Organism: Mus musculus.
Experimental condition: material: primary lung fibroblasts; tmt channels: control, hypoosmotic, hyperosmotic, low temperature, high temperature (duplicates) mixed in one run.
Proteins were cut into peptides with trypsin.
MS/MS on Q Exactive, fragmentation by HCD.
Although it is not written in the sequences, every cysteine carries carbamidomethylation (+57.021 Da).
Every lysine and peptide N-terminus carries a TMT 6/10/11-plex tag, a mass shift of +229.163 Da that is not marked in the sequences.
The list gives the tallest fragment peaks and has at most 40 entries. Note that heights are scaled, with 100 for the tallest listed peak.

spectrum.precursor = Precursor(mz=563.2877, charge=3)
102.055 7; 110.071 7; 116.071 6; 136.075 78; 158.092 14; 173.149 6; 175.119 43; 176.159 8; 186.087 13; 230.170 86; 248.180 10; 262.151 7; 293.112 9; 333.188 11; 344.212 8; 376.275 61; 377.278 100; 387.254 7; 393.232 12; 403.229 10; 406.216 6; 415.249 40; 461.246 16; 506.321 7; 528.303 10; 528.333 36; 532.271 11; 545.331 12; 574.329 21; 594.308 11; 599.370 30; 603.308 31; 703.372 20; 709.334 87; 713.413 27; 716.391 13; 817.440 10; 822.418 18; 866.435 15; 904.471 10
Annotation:
E immonium	102.055
Y immonium	136.075
y1-NH3+	158.092
y1+	175.119
cleaved tag	230.170
y2+	262.151
y3+	333.188
b1+	393.232
y4+	461.246
y5+	574.329
b3+	594.308
y6+	703.372
b4+	709.334
b5+	822.418
y7+	866.435
Best match: YSNDLYELQASR
Probability: 0.99
Other possibilities: none close
Mods: only the fixed ones | Explained intensity: 48% | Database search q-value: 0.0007 | Source protein: Host cell factor 1 (Hcfc1, Q61191) | Protein positions: 106-117 | Taxon: Mus musculus | Precursor neutral mass: 1686.841 Da | Order not fixed by the main ion series: S2-N3
Probably co-isolated: NAIANASTLAEVER [z=3] - y3+ 403.229, b2+ 415.249, b3+ 528.333, y4+ 532.271, b4+ 599.370, y5+ 603.308, b5+ 713.413, y6+ 716.391, y7+ 817.440, y8+ 904.471